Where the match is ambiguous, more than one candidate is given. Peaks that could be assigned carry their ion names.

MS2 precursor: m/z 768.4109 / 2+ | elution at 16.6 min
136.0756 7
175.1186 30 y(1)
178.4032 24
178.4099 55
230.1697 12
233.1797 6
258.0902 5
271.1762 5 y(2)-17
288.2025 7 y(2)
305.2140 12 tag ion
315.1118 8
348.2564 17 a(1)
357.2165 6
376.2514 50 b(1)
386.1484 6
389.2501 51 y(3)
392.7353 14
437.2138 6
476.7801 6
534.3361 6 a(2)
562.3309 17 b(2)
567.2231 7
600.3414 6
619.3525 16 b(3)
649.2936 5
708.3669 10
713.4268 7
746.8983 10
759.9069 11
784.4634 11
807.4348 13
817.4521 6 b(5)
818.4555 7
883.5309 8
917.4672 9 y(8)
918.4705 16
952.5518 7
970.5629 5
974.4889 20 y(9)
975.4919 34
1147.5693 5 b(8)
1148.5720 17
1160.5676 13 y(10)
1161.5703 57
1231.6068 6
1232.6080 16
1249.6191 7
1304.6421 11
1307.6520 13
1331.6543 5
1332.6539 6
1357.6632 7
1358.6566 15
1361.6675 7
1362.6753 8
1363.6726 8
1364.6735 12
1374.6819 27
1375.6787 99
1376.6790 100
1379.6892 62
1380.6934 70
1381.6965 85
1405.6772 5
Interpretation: [+304.2071]-AWGPTSQDTIR
Certainty: 99%
Lower-ranked matches: none found
Bond coverage: 7 of 10; Protein match: UBX domain-containing protein 6 (UBXN6, Q9BZV1); Position in protein: 70-80; Taxon: Homo sapiens; Precursor neutral mass: 1534.807 Da; Order taken from the database: P4-T5, S6-D8

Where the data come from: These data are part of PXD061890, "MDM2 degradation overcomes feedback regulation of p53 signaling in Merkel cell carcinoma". Origin (species): Homo sapiens. Proteins were proteolysed with trypsin. Fragmentation: HCD; instrument: Orbitrap Fusion Lumos.